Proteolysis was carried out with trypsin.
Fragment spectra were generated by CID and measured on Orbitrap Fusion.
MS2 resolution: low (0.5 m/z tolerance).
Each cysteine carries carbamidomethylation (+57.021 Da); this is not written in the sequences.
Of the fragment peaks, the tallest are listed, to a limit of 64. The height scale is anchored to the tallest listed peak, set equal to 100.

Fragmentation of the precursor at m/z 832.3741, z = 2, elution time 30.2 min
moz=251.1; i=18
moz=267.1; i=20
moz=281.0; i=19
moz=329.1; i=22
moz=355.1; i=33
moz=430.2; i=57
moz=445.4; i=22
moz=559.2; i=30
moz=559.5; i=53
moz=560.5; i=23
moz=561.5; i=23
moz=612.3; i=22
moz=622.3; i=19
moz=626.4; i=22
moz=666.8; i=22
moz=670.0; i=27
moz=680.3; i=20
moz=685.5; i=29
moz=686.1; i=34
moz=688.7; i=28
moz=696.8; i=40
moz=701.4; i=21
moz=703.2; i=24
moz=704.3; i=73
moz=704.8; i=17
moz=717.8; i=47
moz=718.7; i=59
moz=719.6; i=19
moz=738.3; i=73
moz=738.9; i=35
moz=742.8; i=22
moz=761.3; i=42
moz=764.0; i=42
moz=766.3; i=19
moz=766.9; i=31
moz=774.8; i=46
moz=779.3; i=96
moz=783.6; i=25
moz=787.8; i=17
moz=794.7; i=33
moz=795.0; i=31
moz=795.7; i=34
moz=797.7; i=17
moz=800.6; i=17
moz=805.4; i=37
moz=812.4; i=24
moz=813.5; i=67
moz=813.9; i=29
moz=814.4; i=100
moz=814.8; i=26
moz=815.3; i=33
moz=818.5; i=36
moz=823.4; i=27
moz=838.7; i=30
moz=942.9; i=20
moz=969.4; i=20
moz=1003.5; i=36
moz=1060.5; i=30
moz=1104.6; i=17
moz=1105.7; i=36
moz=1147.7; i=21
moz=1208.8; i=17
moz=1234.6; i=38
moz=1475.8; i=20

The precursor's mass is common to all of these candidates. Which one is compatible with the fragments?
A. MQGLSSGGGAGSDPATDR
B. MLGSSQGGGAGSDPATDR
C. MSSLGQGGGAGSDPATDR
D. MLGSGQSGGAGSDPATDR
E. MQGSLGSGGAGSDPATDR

A fits best.

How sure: almost certain
Ion assignments: 430.2: b4, 445.4: y9^2 or y4-17, 559.5: y5, 560.5: y5 13C, 701.4: b8-17, 703.2: y16^2, 761.3: y7, 766.9: y17^2, 818.5: y8, 823.4: prec-18^2, 1003.5: y11, 1060.5: y12, 1105.7: b13, 1147.7: y13, 1234.6: y14